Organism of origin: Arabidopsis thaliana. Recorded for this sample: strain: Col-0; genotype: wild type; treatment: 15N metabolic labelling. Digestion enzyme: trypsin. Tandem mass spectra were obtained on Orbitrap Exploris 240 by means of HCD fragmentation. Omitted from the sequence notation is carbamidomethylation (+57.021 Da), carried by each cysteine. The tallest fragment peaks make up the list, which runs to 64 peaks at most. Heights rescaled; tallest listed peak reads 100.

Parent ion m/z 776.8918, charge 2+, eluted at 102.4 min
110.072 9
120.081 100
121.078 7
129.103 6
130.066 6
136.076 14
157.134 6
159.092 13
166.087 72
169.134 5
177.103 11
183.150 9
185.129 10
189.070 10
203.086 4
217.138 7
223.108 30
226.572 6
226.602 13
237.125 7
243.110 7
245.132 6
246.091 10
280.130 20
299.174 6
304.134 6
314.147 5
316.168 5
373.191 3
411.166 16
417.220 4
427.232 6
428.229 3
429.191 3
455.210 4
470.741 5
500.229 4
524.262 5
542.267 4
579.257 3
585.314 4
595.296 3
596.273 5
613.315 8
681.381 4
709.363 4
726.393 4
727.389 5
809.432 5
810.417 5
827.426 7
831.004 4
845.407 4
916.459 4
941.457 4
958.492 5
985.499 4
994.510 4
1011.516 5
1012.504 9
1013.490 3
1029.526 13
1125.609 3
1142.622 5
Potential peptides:
- LANQWLTMALMGGF (99%)
Elemental formula: C71H109N17O18S2
Explained intensity: 76%
Backbone bonds with an ion: 12 of 13
Protein match: ATP synthase epsilon chain, chloroplastic (atpE, P09468)
Protein positions: 53-66
Organism: Arabidopsis thaliana
Peptide ends: one end was not made by the enzyme
Fragment matches: 120.081 immonium F, 157.134 a2, 159.092 immonium W, 166.087 y1, 185.129 b2, 189.070 int MG, 203.086 int MA, 217.138 int LM-CO, 223.108 y2, 243.110 int NQ, 245.132 int LM, 246.091 int MGG, 280.130 y3, 299.174 b3, 304.134 int TMA, 314.147 int ANQ, 316.168 int MAL, 373.191 int ALMG, 411.166 y4, 417.220 int LTMA, 427.232 b4, 428.229 int QWL, 429.191 int NQW, 500.229 int ANQW, 524.262 y5, 585.314 a5, 595.296 y6, 596.273 b5-NH3, 613.315 b5, 709.363 b6-NH3, 726.393 b6, 809.432 b7-H2O, 810.417 b7-NH3, 827.426 b7, 941.457 b8-NH3, 958.492 b8, 1011.516 b9-H2O, 1012.504 b9-NH3, 1029.526 b9, 1142.622 b10